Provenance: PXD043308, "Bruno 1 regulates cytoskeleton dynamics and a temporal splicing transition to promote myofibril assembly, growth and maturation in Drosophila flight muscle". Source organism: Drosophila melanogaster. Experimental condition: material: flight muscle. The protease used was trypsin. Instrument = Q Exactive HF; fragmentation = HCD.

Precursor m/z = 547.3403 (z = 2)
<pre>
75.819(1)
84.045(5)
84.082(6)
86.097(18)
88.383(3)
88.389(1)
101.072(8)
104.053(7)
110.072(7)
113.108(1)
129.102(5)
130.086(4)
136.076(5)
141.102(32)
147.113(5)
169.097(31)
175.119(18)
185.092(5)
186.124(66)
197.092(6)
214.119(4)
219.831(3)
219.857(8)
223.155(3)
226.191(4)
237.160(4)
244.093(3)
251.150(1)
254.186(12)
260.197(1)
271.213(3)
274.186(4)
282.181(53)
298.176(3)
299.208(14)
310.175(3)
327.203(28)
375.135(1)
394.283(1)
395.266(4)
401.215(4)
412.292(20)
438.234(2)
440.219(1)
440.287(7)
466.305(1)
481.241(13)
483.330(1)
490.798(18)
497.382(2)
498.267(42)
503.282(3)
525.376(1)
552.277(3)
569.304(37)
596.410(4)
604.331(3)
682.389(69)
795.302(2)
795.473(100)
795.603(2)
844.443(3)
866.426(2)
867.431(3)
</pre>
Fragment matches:
ion	m/z
y1+ +R	175.119
y3+ +PE	401.215
y4+ +P	498.267
y5+ +A	569.304
y6+ +I	682.389
y7+ +I	795.473
y8++ +K[+57.0215]	490.798
b2+ +IK[+57.0215]	299.208
b3+ +I	412.292
b4+ +I	525.376
b5+ +A	596.410
y4-NH3+	481.241
y5-NH3+	552.277
b2-NH3+	282.181
b3-H2O+	394.283
b3-NH3+	395.266
b4-H2O++	254.186
a2+	271.213
a4+	497.382
internal AP-CO	141.102
internal AP	169.097
internal K[+57.0215]IIA	483.330
E-H2O immonium	84.045
L/I immonium	86.097
Interpretation: IK[+57.0215]IIAPPER (strong)
Modified residues: carbamidomethylation on K2
Chemical formula: C50H88N14O13
Monoisotopic mass: 1092.6655 Da
Precursor mass error: +0.5 ppm
Explained intensity: 69%
Cleavages seen: 7 of 8
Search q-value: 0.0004
Observed mass: 1092.666 Da
Residues the ladder does not order: P7-E8